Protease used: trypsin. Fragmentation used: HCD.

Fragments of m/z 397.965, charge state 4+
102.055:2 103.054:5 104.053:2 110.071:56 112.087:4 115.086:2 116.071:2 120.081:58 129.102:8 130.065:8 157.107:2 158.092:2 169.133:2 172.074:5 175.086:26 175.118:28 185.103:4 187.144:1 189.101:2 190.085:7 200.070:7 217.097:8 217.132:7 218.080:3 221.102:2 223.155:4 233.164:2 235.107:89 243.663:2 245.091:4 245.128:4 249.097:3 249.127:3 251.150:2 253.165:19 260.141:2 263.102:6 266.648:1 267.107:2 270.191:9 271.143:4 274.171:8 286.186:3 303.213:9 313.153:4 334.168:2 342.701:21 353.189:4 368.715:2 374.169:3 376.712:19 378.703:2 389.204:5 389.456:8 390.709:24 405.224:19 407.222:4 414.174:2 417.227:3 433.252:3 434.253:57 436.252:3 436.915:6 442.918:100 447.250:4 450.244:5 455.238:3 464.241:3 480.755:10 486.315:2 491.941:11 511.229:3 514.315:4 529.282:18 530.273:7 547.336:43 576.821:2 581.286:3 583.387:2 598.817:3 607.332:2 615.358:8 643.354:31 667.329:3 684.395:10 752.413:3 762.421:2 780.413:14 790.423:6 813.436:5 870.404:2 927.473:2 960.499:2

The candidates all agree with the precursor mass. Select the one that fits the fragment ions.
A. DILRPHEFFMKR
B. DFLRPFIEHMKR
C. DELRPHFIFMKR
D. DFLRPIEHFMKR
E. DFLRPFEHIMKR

(E)

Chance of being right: 99%
Ions assigned:
102.055	immonium E
104.053	immonium M
110.071	immonium H
112.087	immonium R-NH3
120.081	immonium F
157.107	y1-H2O
158.092	y1-NH3
175.118	y1
217.132	int(PF-CO)
223.155	int(HI-CO)
235.107	a2
245.091	b2-H2O
245.128	int(PF)
249.097	int(EH-H2O)
251.150	int(HI)
260.141	int(MK)
263.102	b2
266.648	b4 2+
267.107	int(EH)
270.191	int(LR)
274.171	y4 2+
286.186	y2-NH3
303.213	y2
342.701	y5 2+
353.189	y8 3+
374.169	int(PFE)
405.224	y9 3+
407.222	y6 2+
414.174	int(FEH)
417.227	y3-NH3
434.253	y3
442.918	y10 3+
480.755	y7 2+
491.941	y11 3+
511.229	int(PFEH)
514.315	int(FLRP)
529.282	y8 2+
530.273	int(RPFE)
547.336	y4
598.817	y9-NH3 2+
607.332	y9 2+
684.395	y5
813.436	y6
960.499	y7